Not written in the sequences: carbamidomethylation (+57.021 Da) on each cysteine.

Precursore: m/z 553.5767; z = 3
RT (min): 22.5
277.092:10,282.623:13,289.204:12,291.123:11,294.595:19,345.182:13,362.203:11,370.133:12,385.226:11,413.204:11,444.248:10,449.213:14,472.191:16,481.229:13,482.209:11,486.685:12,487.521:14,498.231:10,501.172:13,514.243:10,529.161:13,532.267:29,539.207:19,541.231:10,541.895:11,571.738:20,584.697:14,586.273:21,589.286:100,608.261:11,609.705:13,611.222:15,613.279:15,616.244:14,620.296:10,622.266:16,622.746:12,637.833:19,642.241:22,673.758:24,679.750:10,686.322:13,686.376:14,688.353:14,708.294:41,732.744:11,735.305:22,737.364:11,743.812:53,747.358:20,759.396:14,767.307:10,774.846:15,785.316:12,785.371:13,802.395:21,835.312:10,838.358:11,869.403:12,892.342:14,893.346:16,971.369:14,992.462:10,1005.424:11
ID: CHACIGGTNVGEDIR - 0.90
Modifications: only the fixed ones
Chemical formula: C65H107N23O24S2
Precursor mass error: -13.1 ppm
Intensity explained: 23%
Cleavages seen: 6 of 14
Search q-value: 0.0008
Protein match: Eukaryotic initiation factor 4A-III (EIF4A3, P38919)
Position in protein: 137-151
Protein's organism: Homo sapiens
Neutral mass: 1657.708 Da
Stretches of unproven order: C1-C4, G6-T8, E12-R15
Identified fragments: 532.27 (y4); 589.29 (y5); 688.35 (y6); 802.40 (y7); 529.16 (b4); 642.24 (b5); 971.37 (b9); 785.37 (y7-NH3); 482.21 (int HACI)

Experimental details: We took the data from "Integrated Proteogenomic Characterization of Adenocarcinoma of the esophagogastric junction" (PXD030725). Source species: Homo sapiens. Sample details: material: esophagogastric junction tissue. The proteins were cleaved with trypsin. Measured on autoflex.